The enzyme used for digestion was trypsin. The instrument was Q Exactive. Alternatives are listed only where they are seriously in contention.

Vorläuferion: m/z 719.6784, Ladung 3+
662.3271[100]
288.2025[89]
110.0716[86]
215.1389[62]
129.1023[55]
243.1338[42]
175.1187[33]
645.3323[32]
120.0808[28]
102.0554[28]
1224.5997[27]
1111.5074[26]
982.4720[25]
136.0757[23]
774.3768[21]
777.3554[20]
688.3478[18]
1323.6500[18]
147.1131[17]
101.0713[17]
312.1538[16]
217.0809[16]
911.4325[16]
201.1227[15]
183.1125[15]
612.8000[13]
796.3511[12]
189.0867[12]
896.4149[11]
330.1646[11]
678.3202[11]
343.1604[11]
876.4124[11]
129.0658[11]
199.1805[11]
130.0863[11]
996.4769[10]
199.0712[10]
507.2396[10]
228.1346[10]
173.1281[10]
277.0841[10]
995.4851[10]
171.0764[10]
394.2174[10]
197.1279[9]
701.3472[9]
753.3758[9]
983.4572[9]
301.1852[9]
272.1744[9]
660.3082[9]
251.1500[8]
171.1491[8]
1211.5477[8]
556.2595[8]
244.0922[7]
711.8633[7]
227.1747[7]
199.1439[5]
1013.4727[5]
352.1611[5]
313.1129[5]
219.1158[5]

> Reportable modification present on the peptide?
Yes, the peptide carries oxidation on M6.

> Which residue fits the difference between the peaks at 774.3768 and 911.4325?
Taking the difference yields 137.0557, in agreement with histidine (H), residue mass 137.0589.

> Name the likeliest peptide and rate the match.
LESEEM(ox)VVLEAHEGQGDIR [very high]

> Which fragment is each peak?
101.07 (imm Q), 102.06 (imm E), 110.07 (imm H), 171.15 (int VV-CO), 175.12 (y(1)), 189.09 (int ES-CO), 199.07 (int ES-H2O), 199.14 (int VV), 215.14 (a(2)), 217.08 (int ES), 243.13 (b(2)), 277.08 (int EM(ox)), 288.20 (y(2)), 312.15 (b(3)-H2O), 330.16 (b(3)), 556.26 (y(10)++), 612.80 (y(11)++), 645.33 (y(6)), 662.33 (y(12)++), 711.86 (y(13)++), 774.38 (y(7)), 911.43 (y(8)), 982.47 (y(9)), 983.46 (b(18)-NH3++), 1013.47 (y(18)-H2O++), 1111.51 (y(10)), 1224.60 (y(11)), 1323.65 (y(12))

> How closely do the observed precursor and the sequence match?
Compared with the calculated m/z (719.6758), the error amounts to +3.6 ppm.

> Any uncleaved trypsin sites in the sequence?
No missed cleavages.